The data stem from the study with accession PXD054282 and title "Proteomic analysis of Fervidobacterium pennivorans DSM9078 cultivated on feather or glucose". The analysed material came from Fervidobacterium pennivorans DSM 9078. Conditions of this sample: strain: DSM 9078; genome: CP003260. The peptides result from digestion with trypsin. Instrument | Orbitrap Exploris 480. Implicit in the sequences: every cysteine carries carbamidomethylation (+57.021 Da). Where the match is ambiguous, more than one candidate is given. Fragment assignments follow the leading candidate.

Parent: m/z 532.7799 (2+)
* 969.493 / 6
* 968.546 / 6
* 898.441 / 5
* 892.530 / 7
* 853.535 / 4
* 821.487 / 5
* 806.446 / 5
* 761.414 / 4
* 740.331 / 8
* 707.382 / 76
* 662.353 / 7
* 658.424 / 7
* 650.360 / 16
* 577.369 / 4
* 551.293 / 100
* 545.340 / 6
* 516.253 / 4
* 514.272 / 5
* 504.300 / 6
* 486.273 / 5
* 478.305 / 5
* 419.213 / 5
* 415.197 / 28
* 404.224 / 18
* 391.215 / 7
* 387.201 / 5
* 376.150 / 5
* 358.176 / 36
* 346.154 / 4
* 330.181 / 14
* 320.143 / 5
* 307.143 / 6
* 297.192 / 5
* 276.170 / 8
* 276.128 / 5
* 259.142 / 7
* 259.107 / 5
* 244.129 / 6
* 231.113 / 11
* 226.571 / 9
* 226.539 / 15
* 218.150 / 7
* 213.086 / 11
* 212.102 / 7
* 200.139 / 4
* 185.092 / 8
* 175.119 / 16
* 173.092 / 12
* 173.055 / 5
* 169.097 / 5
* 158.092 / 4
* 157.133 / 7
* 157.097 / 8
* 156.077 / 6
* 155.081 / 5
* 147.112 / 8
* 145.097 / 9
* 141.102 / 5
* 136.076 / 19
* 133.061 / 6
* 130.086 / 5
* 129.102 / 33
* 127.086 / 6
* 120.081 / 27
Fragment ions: [(175.12, "y1 +R"), (404.22, "y3 +QT"), (551.29, "y4 +F"), (650.36, "y5 +V"), (707.38, "y6 +G"), (806.45, "y7 +V"), (259.11, "b2 +[Gln->pyro-Glu]-QF"), (358.18, "b3 +V"), (415.20, "b4 +G"), (158.09, "y1-17"), (259.14, "y2-17"), (387.20, "y3-17"), (231.11, "a2"), (330.18, "a3"), (129.10, "VG-28 internal"), (157.10, "VG internal"), (120.08, "Imm-F")]
Possible identities:
1) [Gln->pyro-Glu]-QFVGVFQTR | very high
Monoisotopic mass: 1063.5451 Da | Precursor mass error: +0.2 ppm | Protein's organism: Fervidobacterium pennivorans